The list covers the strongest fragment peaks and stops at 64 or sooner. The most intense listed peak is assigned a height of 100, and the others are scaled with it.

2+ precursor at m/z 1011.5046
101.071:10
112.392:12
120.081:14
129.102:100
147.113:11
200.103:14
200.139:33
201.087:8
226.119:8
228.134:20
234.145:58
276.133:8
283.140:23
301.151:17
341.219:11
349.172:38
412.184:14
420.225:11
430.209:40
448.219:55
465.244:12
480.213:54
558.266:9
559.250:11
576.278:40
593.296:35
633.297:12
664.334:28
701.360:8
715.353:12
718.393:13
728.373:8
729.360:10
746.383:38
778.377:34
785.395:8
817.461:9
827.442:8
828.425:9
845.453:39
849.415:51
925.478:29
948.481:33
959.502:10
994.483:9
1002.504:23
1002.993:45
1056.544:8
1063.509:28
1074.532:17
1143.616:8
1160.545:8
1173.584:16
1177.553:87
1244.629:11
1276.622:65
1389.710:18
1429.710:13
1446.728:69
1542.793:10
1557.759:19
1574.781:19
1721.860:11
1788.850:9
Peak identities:
147.113  y1
234.145  y2
349.172  y3
480.213  y4
593.296  y5
664.334  y6
778.377  y7
849.415  y8
948.481  y9
1063.509  y10
1177.553  y11
1276.622  y12
1389.710  y13
1446.728  y14
1574.781  y15
1721.860  y16
925.478  y17++
301.151  b3
448.219  b4
576.278  b5
633.297  b6
746.383  b7
845.453  b8
959.502  b9
1074.532  b10
1173.584  b11
1244.629  b12
1429.710  b14
715.353  b14++
1542.793  b15
1788.850  b17
129.102  y1-H2O
1557.759  y15-NH3
283.140  b3-H2O
430.209  b4-H2O
558.266  b5-H2O
559.250  b5-NH3
728.373  b7-H2O
729.360  b7-NH3
827.442  b8-H2O
828.425  b8-NH3
420.225  a4
718.393  a7
817.461  a8
1002.504  parent-H2O++
1002.993  parent-NH3++
276.133  int FQ
101.071  imm Q
120.081  imm F
Likeliest peptide: GDKFQGLVNDVANALMDSK
Confidence: 0.99
Modified residues: none; Chemical formula: C86H140N24O30S; Calculated monoisotopic mass: 2020.9888 Da; Precursor error: +2.9 ppm; Intensity explained: 88%; From protein: Elongation factor Ts (tsf, B2UPX5); Location: 88-106; Species: Akkermansia muciniphila; Precursor neutral mass: 2020.995 Da; Stretches of unproven order: G1-D2

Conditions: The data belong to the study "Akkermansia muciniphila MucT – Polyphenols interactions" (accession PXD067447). Sample: Akkermansia muciniphila ATCC BAA-835. Sample details: strain: MucT (ATCC BAA-835); material: cells; medium: basal medium; treatment: vehicle control; time: 21 h. The digestion used trypsin. The mass spectrometer used was Orbitrap Exploris 480, with HCD as the fragmentation method.